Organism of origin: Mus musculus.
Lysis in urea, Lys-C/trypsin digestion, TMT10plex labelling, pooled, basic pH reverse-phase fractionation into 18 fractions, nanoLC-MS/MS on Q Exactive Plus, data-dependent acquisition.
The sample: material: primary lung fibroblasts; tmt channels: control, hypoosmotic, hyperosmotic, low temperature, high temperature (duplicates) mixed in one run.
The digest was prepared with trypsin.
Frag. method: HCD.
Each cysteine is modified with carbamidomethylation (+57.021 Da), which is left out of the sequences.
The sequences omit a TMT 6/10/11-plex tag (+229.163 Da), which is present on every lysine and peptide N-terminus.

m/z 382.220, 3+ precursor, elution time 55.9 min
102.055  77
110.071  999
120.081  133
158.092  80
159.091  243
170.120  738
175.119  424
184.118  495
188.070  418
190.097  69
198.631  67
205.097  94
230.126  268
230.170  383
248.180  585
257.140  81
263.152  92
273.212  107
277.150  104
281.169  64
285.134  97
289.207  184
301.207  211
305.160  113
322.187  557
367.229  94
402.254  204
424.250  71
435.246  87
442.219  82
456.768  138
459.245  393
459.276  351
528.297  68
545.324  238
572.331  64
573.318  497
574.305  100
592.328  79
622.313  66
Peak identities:
175.119 y1 +R
322.187 y2 +F
459.245 y3 +H
230.126 y3++
572.331 y4 +L
301.207 b1 +A
402.254 b2 +T
459.276 b3 +G
573.318 b4 +N
158.092 y1-NH3
305.160 y2-NH3
442.219 y3-NH3
273.212 a1
545.324 a4
257.140 internal HF-CO
285.134 internal HF
110.071 immonium H
120.081 immonium F
230.170 intact tag
Matches:
1) ATGNLHFR [confident]
PTMs: only the fixed ones | Formula: C48[13C]4H82N15[15N]O13 | Calculated monoisotopic mass: 1143.6352 Da | Bond coverage: 7 of 7 | Protein: Ceramide synthase 5 (Cers5, Q9D6K9) | Protein positions: 398-405 | Residues the ladder does not order: none